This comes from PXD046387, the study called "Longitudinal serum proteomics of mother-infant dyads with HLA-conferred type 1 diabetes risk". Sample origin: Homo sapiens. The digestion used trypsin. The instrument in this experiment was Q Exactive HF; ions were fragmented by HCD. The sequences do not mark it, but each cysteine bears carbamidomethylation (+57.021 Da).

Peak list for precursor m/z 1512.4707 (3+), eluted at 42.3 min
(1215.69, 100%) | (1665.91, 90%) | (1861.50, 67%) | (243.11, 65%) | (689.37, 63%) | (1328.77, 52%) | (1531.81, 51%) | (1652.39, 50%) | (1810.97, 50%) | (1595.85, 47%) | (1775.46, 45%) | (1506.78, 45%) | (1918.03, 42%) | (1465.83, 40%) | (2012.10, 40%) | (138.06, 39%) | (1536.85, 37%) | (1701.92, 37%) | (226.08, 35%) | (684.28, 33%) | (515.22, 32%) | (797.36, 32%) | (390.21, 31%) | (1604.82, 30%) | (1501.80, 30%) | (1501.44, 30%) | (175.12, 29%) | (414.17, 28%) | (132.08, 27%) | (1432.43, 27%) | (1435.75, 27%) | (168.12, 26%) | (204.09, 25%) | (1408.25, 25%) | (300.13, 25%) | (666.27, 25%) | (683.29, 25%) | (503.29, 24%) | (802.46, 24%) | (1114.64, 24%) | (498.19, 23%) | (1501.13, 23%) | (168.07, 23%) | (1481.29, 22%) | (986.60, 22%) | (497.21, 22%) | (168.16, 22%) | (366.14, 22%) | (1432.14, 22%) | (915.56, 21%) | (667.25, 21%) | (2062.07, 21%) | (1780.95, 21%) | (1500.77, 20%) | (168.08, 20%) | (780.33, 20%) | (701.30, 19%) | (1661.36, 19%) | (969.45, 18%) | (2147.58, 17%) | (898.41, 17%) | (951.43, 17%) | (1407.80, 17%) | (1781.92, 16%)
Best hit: NQGNTWLTAFVLKTFAQARAYIFIDEAHITQALIWLSQR
Probability correct: 0.99
Formula: C211H320N56O56
Theoretical neutral mass: 4534.3914 Da
Precursor error: -0.2 ppm
Backbone bonds with an ion: 25 of 38
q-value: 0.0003
Protein's organism: Homo sapiens
Stretches of unproven order: N1-Q2, T8-A9, F15-I24, Q31-A32, S37-Q38
Explained peaks:
- 175.12: y1
- 226.08: b2-NH3
- 243.11: b2
- 300.13: b3
- 390.21: y3
- 414.17: b4
- 497.21: b5-H2O
- 498.19: b5-NH3
- 503.29: y4
- 515.22: b5
- 683.29: b6-H2O
- 684.28: b6-NH3
- 689.37: y5
- 701.30: b6
- 797.36: b7-NH3
- 802.46: y6
- 898.41: b8-NH3
- 969.45: b9-NH3
- 1114.64: y9
- 1215.69: y10
- 1328.77: y11
- 1435.75: b25++
- 1465.83: y12
- 1481.29: y25++
- 1506.78: p-NH3+++
- 1531.81: y26++
- 1536.85: y13
- 1595.85: y27++
- 1652.39: y28++
- 1665.91: y14
- 1701.92: y29++
- 1775.46: y30++
- 1780.95: y15
- 1810.97: b32++
- 1861.50: y32++
- 1918.03: y33++